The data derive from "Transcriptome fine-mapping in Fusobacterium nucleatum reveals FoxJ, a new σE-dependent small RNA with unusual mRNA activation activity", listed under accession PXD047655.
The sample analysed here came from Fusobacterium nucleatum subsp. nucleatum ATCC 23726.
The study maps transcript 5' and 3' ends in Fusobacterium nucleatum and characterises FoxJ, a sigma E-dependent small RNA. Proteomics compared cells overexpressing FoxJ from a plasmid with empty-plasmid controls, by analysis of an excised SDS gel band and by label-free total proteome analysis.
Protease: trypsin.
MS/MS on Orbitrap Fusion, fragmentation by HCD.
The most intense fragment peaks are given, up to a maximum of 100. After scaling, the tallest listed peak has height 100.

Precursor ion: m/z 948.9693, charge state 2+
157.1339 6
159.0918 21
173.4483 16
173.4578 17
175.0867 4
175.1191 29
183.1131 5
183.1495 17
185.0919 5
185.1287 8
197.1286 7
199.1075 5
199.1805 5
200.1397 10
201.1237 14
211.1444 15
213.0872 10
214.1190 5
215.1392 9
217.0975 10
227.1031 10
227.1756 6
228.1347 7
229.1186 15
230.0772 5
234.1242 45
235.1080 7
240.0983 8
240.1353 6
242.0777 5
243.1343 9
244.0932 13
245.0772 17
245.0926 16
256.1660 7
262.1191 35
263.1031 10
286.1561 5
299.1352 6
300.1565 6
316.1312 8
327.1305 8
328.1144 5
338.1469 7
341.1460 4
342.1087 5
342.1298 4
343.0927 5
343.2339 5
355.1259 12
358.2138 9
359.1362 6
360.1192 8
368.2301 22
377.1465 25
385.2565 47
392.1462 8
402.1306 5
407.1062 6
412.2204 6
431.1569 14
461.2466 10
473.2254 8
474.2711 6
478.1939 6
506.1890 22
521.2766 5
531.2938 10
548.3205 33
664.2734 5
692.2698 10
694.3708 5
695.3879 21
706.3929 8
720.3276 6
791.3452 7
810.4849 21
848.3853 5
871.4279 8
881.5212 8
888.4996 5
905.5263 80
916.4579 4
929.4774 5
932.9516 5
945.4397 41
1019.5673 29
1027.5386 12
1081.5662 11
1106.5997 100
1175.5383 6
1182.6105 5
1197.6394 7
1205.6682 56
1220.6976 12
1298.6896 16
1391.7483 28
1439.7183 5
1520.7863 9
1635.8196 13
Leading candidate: NFDEWVSNPIFYPIR (prob. 99%)
PTMs: none
Precursor error: +1.8 ppm
Explained intensity: 61%
From protein: ABC transporter, substrate-binding protein, family 5 (oppA2, D5RBS0)
Measured neutral mass: 1895.924 Da
Assigned peaks: 159.0918 imm. W; 175.1191 y(1); 183.1495 internal PI-CO; 211.1444 internal PI; 234.1242 a(2); 235.1080 internal FD-CO; 245.0772 internal DE; 245.0926 b(2)-NH3; 262.1191 b(2); 263.1031 internal FD; 286.1561 internal WV; 299.1352 internal SNP; 316.1312 internal EW; 358.2138 internal PIF; 359.1362 b(3)-H2O; 360.1192 b(3)-NH3; 368.2301 y(3)-NH3; 377.1465 b(3); 385.2565 y(3); 392.1462 internal FDE; 412.2204 internal SNPI; 431.1569 internal DEW; 478.1939 a(4); 506.1890 b(4); 521.2766 internal PIFY; 531.2938 y(4)-NH3; 548.3205 y(4); 664.2734 a(5); 692.2698 b(5); 695.3879 y(5); 888.4996 y(7)-NH3; 905.5263 y(7); 1019.5673 y(8); 1106.5997 y(9); 1205.6682 y(10); 1391.7483 y(11); 1520.7863 y(12); 1635.8196 y(13)